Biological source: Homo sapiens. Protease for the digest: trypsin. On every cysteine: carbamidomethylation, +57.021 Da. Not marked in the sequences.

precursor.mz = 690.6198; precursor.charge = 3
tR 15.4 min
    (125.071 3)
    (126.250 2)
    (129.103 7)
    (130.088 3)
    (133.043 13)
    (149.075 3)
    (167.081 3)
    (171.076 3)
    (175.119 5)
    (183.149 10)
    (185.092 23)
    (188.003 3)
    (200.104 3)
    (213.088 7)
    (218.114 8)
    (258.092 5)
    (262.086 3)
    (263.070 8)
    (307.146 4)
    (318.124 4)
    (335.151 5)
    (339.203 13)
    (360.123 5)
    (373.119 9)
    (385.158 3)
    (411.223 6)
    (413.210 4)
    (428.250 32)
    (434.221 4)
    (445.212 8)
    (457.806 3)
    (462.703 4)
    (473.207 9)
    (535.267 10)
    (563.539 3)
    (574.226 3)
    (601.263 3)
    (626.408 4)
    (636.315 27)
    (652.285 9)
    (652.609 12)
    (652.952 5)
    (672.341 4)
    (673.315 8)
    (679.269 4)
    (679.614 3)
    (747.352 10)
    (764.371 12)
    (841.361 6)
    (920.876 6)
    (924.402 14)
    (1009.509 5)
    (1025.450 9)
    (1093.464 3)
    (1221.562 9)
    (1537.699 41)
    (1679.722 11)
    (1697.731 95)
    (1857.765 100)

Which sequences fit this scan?
DPCCCRPVTCQTTVCR
Estimated probability: 99%

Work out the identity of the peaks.
175.119 = y1, 335.151 = y2, 434.221 = y3, 535.267 = y4, 636.315 = y5, 764.371 = y6, 924.402 = y7, 462.703 = y7++, 1025.450 = y8, 1221.562 = y10, 1537.699 = y12, 1697.731 = y13, 1857.765 = y14, 213.088 = b2, 373.119 = b3, 318.124 = y2-NH3, 747.352 = y6-NH3, 1679.722 = y13-H2O, 920.876 = y14-NH3++, 185.092 = a2, 258.092 = PC internal, 262.086 = TC internal, 574.226 = CCRP internal, 133.043 = C(cam) immonium